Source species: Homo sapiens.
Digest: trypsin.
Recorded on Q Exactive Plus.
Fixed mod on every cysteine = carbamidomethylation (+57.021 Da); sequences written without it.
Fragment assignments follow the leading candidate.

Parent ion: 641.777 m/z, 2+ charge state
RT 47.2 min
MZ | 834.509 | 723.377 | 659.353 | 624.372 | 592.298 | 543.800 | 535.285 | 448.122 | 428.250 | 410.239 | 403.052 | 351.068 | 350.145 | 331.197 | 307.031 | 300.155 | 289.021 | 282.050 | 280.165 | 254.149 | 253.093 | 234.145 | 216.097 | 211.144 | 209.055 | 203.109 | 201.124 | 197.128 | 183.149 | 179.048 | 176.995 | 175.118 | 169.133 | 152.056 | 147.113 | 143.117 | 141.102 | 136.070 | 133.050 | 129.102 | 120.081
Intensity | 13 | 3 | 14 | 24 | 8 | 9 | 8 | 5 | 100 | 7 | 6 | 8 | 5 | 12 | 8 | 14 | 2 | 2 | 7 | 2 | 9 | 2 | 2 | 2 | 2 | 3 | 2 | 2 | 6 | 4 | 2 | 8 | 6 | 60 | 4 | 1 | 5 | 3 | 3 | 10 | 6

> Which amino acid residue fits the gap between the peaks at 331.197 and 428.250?
The residue matching the gap of 97.053 is proline (P), residue mass 97.053.

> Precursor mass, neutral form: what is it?
It is 1281.539 Da, since (m/z − 1.00728) × 2 gives that value.

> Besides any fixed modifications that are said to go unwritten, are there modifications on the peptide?
Yes, it bears phosphorylation on S1 and phosphorylation on S3.

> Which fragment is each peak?
y(1)-18 129.102; y(1) 147.113; internal PV-28 169.133; internal PL-28 183.149; internal PV 197.128; internal PL 211.144; y(2) 234.145; b(2) 282.050; y(3) 331.197; b(3)-98 351.068; y(4)-18 410.239; y(4) 428.250; b(4)-98 448.122; y(6) 624.372; y(8) 834.509

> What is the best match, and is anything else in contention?
S(+79.97)NS(+79.97)PLPVPPSK
Chance of being right: 0.99
Could also be: none in contention

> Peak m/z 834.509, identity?
The ion y(8) accounts for m/z 834.509: the last 8 residues (PLPVPPSK), charge 1+.

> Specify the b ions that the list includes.
b2.